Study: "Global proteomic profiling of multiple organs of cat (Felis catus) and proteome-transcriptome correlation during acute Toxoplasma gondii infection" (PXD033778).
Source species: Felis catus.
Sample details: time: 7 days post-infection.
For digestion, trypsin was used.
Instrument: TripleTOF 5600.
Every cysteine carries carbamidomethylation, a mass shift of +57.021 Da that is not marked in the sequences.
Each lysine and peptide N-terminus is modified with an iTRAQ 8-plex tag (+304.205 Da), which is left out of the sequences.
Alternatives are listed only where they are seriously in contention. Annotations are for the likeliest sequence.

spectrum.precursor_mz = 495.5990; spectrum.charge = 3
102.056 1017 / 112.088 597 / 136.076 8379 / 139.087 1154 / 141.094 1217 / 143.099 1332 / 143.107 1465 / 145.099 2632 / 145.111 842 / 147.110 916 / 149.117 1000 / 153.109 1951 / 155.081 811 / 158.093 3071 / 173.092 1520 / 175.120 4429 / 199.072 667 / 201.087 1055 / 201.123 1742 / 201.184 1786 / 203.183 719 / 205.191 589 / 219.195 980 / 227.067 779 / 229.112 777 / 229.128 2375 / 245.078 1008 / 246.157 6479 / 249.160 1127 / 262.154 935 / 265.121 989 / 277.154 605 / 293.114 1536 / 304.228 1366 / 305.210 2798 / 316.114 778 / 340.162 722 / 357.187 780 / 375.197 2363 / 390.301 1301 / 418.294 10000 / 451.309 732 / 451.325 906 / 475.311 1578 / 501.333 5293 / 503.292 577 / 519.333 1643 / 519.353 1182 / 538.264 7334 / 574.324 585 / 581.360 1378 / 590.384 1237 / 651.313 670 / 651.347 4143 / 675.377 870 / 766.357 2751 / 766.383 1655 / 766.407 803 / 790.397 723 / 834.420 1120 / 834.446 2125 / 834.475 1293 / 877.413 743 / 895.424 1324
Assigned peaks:
y1+ 175.120
y2+ 246.157
y3+ 375.197
y4+ 538.264
y5+ 651.347
y6+ 766.383
y7+ 895.424
b1+ 418.294
b2+ 519.353
b3+ 590.384
b5+ 834.446
y1-NH3+ 158.093
y2-NH3+ 229.128
y3-H2O+ 357.187
y7-H2O+ 877.413
b2-H2O+ 501.333
a1+ 390.301
internal TA-CO 145.099
internal TA-H2O 155.081
internal TA 173.092
internal AE 201.087
internal ED-H2O 227.067
internal ED 245.078
internal LY-CO 249.160
internal YE-CO 265.121
internal LY 277.154
internal YE 293.114
internal AED 316.114
E immonium 102.056
R-NH3 immonium 112.088
Y immonium 136.076
Rank 1: LTAEDLYEAR
Conf.: confident, 99%
Formula: C58[13C]7H105N16[15N]O22
Calculated monoisotopic mass: 1483.7825 Da
Precursor mass error: -4.9 ppm
Matched intensity: 67%
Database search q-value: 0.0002
Source protein: Plectin (PYGM, A0ABI7VTX6)
Residues: 4033-4042
Organism: Felis catus
Measured neutral mass: 1483.775 Da